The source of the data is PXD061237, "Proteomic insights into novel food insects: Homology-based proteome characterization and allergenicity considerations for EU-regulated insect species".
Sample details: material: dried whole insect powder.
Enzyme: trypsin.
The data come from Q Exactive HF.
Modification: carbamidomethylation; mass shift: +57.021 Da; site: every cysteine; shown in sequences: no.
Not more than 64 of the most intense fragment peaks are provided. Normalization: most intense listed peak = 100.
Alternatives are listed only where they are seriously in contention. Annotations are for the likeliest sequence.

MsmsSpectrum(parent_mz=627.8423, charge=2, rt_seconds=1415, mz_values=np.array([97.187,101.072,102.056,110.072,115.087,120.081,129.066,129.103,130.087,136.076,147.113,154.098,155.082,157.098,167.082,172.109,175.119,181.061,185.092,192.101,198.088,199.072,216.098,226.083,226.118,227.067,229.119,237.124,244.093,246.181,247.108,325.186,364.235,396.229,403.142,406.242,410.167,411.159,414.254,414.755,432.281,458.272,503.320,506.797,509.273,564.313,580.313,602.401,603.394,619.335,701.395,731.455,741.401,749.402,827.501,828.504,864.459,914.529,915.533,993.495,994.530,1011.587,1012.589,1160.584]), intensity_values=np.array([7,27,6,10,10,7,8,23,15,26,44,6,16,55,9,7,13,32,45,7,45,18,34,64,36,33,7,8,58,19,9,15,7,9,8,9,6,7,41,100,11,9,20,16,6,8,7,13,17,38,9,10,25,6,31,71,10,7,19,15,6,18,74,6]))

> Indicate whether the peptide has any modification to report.
Nope.

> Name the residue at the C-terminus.
Lysine, K.

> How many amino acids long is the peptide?
Length: 12 residues.

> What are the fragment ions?
| m/z | ion |
|---|---|
| 147.113 | y1 |
| 246.181 | y2 |
| 432.281 | y4 |
| 503.320 | y5 |
| 827.501 | y8 |
| 414.254 | y8^2 |
| 914.529 | y9 |
| 1011.587 | y10 |
| 244.093 | b2 |
| 129.103 | y1-18 |
| 130.087 | y1-17 |
| 226.083 | b2-18 |
| 227.067 | b2-17 |
| 410.167 | b4-18 |
| 101.072 | a1 |
| 216.098 | a2 |
| 325.186 | internal PQV |
| 509.273 | internal PSPQV |
| 580.313 | internal PSPQVA |

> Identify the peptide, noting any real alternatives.
QDPSPQVASVVK
Confidence in the match: 0.99

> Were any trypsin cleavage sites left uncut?
No missed cleavages.

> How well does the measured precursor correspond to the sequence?
Since the calculated m/z is 627.8381, the error works out to +6.8 ppm.